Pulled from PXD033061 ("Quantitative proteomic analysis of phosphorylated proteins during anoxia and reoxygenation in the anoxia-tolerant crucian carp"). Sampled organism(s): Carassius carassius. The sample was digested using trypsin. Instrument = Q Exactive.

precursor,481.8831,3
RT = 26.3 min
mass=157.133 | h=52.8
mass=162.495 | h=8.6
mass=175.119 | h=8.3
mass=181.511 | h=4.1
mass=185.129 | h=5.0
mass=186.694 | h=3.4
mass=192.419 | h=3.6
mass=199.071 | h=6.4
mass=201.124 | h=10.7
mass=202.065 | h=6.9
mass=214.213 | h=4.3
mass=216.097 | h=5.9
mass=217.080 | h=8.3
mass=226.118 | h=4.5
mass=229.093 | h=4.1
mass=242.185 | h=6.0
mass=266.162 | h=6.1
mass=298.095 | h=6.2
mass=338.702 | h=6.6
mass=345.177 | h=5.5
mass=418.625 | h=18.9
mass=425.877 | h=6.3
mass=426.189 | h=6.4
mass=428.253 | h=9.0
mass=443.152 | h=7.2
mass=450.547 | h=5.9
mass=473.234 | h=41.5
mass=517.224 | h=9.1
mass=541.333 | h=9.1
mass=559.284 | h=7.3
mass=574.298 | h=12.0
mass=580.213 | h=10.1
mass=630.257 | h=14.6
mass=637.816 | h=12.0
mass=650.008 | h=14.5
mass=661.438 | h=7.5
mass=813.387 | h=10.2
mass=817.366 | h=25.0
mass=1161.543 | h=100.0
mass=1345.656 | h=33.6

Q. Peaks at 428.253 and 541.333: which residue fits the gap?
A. The step is 113.080; leucine or isoleucine (L/I) has residue mass 113.084 and matches it.

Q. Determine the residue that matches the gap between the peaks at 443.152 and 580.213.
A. Taking the difference yields 137.061, in agreement with histidine (H), residue mass 137.059.

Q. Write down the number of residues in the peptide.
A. It has 11 residues.

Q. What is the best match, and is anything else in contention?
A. ALKDLYC(cam)HKS(ph)E, 95%; or ALKDIYC(cam)HKS(ph)E, 5%
Mass alone cannot separate the I and L versions.

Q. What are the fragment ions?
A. y9-98 = 1161.543 | a2 = 157.133 | y9^2 = 630.257 | y10-98^2 = 637.816 | y4 = 580.213 | b5 = 541.333 | y8-98^2 = 517.224 | b4 = 428.253 | y2-98 = 217.080 | y3 = 443.152 | internal C(cam)HK = 426.189 | internal C(cam)H = 298.095 | internal HK = 266.162 | internal LK = 242.185 | y3-98 = 345.177 | b2 = 185.129

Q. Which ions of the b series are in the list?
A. b2, b4 and b5.

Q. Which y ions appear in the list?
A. y3, y4 and y9.

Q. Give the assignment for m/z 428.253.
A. You are looking at b4 at m/z 428.253, which corresponds to the first 4 residues (ALKD), charge 1+.

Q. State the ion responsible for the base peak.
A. At m/z 1161.543: y9-98, corresponding to the last 9 residues (KDLYCHKSE), charge 1+ after loss of phosphoric acid.